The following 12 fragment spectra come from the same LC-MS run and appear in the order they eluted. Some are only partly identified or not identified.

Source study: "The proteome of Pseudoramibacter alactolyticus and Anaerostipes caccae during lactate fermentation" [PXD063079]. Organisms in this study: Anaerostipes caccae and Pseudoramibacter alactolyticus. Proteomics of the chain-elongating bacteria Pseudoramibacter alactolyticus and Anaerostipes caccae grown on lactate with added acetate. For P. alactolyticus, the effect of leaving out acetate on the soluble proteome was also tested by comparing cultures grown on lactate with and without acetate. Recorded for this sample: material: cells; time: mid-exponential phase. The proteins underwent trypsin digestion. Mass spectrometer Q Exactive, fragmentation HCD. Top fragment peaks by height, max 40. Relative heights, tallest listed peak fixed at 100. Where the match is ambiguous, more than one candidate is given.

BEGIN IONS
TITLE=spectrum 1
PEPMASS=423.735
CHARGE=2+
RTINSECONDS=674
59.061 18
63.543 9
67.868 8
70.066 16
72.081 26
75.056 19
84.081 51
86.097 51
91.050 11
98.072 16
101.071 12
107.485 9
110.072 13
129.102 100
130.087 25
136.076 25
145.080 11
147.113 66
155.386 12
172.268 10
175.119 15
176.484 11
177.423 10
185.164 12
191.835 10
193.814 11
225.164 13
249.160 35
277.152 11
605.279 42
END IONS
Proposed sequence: none found

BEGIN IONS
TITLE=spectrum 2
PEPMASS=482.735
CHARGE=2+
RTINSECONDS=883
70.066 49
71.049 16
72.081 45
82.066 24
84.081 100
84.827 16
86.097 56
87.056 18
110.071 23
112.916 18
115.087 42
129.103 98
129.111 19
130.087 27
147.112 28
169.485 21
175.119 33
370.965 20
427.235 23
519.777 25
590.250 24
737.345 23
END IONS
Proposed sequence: no confident match

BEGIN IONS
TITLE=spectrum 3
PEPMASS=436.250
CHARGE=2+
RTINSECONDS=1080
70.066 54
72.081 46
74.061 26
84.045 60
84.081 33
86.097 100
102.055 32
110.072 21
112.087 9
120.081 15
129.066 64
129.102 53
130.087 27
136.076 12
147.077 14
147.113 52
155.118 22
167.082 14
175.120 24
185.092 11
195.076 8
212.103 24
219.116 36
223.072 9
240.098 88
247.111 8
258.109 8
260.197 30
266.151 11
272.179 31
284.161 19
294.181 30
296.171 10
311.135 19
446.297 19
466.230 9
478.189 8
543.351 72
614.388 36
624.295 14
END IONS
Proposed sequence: EQAPSVLK
Confidence: 95%
Molecular formula: C38H66N10O13; Protein: 3-isopropylmalate dehydratase small subunit (leuD, B0MIT7)
Annotated peaks: 70.07 (imm(P)), 72.08 (imm(V)), 84.05 (imm(E-H2O)), 84.08 (imm(K-NH3)), 86.10 (imm(L/I)), 102.06 (a1), 129.10 (y1-H2O), 130.09 (y1-NH3), 147.11 (y1), 167.08 (int(PS-H2O)), 185.09 (int(PS)), 240.10 (b2-H2O), 258.11 (b2), 260.20 (y2), 266.15 (int(PSV-H2O)), 272.18 (y5++), 284.16 (int(PSV)), 311.14 (b3-H2O), 446.30 (y4), 543.35 (y5), 614.39 (y6)

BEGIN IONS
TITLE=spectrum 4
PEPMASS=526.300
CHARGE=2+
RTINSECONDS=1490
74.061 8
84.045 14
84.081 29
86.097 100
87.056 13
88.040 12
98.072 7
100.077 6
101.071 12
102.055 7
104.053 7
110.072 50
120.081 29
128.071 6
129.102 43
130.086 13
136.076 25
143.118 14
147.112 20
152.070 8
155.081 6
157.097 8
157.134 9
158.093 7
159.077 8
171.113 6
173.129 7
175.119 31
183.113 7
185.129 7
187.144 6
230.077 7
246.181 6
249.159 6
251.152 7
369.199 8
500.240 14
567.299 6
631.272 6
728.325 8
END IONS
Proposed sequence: unknown

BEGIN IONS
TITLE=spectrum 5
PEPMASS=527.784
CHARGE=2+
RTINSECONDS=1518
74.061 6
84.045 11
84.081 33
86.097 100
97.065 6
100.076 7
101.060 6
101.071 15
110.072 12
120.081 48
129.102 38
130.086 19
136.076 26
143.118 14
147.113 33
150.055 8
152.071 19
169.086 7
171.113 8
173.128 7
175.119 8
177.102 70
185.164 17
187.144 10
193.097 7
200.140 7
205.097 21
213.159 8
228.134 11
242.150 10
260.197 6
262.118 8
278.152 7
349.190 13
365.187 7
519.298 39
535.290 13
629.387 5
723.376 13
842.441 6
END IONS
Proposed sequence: AVSVYGLSMK
Confidence: 80%
Other possibilities: anything else, 20%
Annotated peaks: 84.08 (imm(K-NH3)), 86.10 (imm(L/I)), 129.10 (y1-H2O), 130.09 (y1-NH3), 136.08 (imm(Y)), 143.12 (a2), 147.11 (y1), 171.11 (b2), 278.15 (y2), 365.19 (y3), 535.29 (y5)

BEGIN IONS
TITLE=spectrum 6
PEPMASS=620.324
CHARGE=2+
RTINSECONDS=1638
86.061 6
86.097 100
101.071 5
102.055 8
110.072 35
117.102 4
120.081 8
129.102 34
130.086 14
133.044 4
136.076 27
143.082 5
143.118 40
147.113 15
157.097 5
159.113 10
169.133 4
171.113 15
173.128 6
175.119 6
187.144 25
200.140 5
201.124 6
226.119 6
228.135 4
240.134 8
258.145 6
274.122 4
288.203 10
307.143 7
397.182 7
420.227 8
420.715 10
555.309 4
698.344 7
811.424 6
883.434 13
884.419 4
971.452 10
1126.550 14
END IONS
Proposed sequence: IGSVSNYVIC[+57.0215]K
Confidence: 98%
Molecular formula: C54H90N14O17S; Protein: Lactose phosphotransferase system repressor (ANACAC_00941, B0MBZ8)
Annotated peaks: 86.10 (imm(L/I)), 129.10 (y1-H2O), 130.09 (y1-NH3), 133.04 (imm(C(cam))), 136.08 (imm(Y)), 143.12 (a2), 147.11 (y1), 171.11 (b2), 240.13 (b3-H2O), 258.15 (b3), 274.12 (int(IC[+57.0215])), 307.14 (y2), 420.23 (y3), 883.43 (y7), 1126.55 (y10)

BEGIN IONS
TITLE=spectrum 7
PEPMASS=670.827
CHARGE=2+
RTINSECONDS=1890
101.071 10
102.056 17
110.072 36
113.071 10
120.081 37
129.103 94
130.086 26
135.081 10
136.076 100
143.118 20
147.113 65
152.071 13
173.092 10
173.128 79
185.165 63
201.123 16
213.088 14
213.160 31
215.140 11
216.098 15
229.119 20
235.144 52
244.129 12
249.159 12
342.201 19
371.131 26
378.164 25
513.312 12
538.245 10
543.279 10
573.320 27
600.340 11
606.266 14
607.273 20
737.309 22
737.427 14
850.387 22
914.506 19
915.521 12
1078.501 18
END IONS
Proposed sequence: YVDLIMNEESK
Confidence: 95%
Molecular formula: C58H93N13O21S; Protein: Lysine--tRNA ligase (lysS, B0M9C2)
Annotated peaks: 102.06 (imm(E)), 129.10 (y1-H2O), 130.09 (y1-NH3), 136.08 (imm(Y)), 147.11 (y1), 235.14 (a2), 342.20 (int(DLI)), 378.16 (b3), 606.27 (y5), 737.31 (y6), 850.39 (y7), 1078.50 (y9)

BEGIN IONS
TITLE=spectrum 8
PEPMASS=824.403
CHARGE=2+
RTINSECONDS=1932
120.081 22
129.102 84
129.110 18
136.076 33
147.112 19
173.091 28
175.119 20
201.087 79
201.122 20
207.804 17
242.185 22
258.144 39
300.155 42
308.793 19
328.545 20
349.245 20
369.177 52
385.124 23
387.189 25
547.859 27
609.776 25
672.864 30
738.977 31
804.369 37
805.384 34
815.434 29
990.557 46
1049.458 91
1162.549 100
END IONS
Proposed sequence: AEVSVLNMEGNEVEK
Confidence: 98%
Molecular formula: C68H114N18O27S; Protein: Large ribosomal subunit protein uL4 (rplD, B0MGT8)
Annotated peaks: 129.10 (y1-H2O), 147.11 (y1), 173.09 (a2), 201.09 (b2), 258.14 (y2-H2O), 300.16 (b3), 369.18 (b4-H2O), 387.19 (b4), 804.37 (y7), 1049.46 (y9), 1162.55 (y10)

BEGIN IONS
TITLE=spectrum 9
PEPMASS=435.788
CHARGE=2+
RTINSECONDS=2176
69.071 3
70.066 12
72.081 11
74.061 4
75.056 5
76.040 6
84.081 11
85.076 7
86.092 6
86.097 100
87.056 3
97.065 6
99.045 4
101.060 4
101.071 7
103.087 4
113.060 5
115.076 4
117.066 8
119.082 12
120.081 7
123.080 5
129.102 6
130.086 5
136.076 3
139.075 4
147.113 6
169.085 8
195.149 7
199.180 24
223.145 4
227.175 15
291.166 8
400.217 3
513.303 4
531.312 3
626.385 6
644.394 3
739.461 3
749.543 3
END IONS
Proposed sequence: LILMPRK
Confidence: 25%
Other possibilities: anything else, 75%
Annotated peaks: 70.07 (imm(P)), 84.08 (imm(K-NH3)), 86.10 (imm(L/I)), 129.10 (y1-H2O), 130.09 (y1-NH3), 147.11 (y1), 199.18 (a2), 227.18 (b2), 531.31 (y4), 644.39 (y5)

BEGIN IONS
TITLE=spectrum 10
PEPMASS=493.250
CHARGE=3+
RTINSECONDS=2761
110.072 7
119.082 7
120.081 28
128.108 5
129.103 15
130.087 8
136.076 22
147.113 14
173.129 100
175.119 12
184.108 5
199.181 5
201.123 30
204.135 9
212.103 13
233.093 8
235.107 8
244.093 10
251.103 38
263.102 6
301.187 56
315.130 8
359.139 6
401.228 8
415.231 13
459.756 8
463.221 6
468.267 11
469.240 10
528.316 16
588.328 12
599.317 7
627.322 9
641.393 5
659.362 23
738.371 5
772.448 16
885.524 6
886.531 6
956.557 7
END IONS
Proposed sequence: DYNEALLAYLHR
Confidence: 85%
Other possibilities: anything else, 15%
Molecular formula: C67H100N18O20; Protein: Histidine--tRNA ligase (hisS, B0MCP9)
Annotated peaks: 110.07 (imm(H)), 136.08 (imm(Y)), 175.12 (y1), 251.10 (a2), 315.13 (int(NEA)), 588.33 (y4), 659.36 (y5), 772.45 (y6), 885.52 (y7), 886.53 (y7 iso1), 956.56 (y8)

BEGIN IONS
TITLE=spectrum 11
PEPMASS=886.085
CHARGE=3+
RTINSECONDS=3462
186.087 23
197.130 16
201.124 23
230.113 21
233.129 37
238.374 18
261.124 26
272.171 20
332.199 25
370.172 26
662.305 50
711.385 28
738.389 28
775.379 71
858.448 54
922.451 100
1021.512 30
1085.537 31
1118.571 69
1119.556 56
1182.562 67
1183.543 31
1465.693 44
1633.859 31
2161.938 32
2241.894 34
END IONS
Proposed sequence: NAGTLEFLVDADNNPYFIEM[+15.9949]NPR
Confidence: 90%
Molecular formula: C117H174N30O39S; Protein: Pyruvate carboxylase (pyc, B0MJ44)
Annotated peaks: 186.09 (b2), 230.11 (int(AGT)), 272.17 (y2), 662.31 (y5), 775.38 (y6), 858.45 (y7-CH4SO), 922.45 (y7), 1021.51 (y8-CH4SO), 1118.57 (y9-CH4SO), 1182.56 (y9)

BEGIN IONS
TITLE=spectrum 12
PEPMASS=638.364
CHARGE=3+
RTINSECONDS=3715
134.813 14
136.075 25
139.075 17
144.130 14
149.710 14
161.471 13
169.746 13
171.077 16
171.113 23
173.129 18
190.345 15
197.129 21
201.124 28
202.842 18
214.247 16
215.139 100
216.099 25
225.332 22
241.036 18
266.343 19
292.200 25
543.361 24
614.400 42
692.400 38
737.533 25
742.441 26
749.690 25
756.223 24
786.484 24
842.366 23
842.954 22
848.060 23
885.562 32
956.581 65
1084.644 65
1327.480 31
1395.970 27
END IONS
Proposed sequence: EITSVEAVQAVLEQIRK
Confidence: 90%
Molecular formula: C83H145N23O28; Protein: Glutamyl-tRNA(Gln) amidotransferase subunit A (gatA, B0MG89)
Annotated peaks: 215.14 (a2), 692.40 (y12++), 786.48 (y6), 885.56 (y7), 956.58 (y8), 1084.64 (y9)